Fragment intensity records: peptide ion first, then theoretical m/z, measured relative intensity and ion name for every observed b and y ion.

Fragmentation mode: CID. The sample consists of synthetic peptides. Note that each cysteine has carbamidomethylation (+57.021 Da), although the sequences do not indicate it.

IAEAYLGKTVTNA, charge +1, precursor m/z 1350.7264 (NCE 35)
548.271 = 23 "b5"
633.357 = 16 "y6"
661.356 = 37 "b6"
690.378 = 59 "y7"
718.377 = 21 "b7"
803.462 = 33 "y8"
846.472 = 50 "b8"
947.520 = 100 "b9"
966.525 = 21 "y9"
1037.563 = 29 "y10"
1046.588 = 91 "b10"
1147.636 = 57 "b11"
1166.605 = 13 "y11"
1237.642 = 3 "y12"
1261.679 = 74 "b12"

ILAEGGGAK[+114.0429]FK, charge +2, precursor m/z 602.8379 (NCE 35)
227.175 = 32 "b2"
294.181 = 14 "y2"
298.213 = 17 "b3"
389.714 = 8 "y7++"
427.255 = 17 "b4"
454.235 = 5 "y8++"
456.251 = 4 "b9++"
484.277 = 6 "b5"
489.754 = 94 "y9++"
529.785 = 1 "b10++"
536.319 = 18 "y3"
541.298 = 6 "b6"
546.296 = 50 "y10++"
607.356 = 1 "y4"
664.378 = 17 "y5"
669.357 = 6 "b8"
721.399 = 29 "y6"
778.421 = 100 "y7"
907.463 = 42 "y8"
911.495 = 15 "b9"
978.500 = 98 "y9"
1058.563 = 11 "b10"
1091.584 = 3 "y10"

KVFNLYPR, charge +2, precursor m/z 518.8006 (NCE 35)
175.119 = 9 "y1"
228.171 = 6 "b2"
245.145 = 2 "b4++"
272.172 = 14 "y2"
375.239 = 6 "b3"
383.218 = 3 "b6++"
405.219 = 4 "y6++"
431.745 = 2 "b7++"
435.235 = 30 "y3"
454.753 = 5 "y7++"
489.282 = 7 "b4"
548.319 = 14 "y4"
602.366 = 6 "b5"
662.362 = 22 "y5"
765.429 = 15 "b6"
809.430 = 100 "y6"
862.482 = 10 "b7"
908.499 = 57 "y7"